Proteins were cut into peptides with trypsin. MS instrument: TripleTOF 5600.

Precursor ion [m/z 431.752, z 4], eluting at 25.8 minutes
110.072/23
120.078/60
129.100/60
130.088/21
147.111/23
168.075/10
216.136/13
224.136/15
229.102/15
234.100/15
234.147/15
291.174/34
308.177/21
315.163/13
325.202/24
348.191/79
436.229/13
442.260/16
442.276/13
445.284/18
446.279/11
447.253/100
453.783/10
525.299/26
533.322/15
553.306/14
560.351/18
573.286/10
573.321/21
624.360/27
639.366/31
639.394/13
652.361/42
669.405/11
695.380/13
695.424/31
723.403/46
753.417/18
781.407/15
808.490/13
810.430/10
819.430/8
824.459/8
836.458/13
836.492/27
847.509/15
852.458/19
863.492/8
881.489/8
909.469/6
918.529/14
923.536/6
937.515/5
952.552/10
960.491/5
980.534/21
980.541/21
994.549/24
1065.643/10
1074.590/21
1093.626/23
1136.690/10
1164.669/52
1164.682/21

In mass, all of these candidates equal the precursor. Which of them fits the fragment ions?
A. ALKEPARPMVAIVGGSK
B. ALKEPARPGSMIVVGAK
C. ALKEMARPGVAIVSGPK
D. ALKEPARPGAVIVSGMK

Answer: A, ALKEPARPMVAIVGGSK. Matched b and y ions: 11 for A, 2 for B, 2 for C and 3 for D.

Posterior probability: 99%
Fragment assignments:
- y1, 147.111
- y2, 234.147
- y4, 348.191
- y5, 447.253
- y5^2, 224.136
- y6, 560.351
- b4, 442.260
- b9, 994.549
- b10, 1093.626
- b11, 1164.669
- b12^2, 639.366
- y1-NH3, 130.088
- y2-H2O, 216.136
- int(PAR), 325.202
- int(PARPMV), 652.361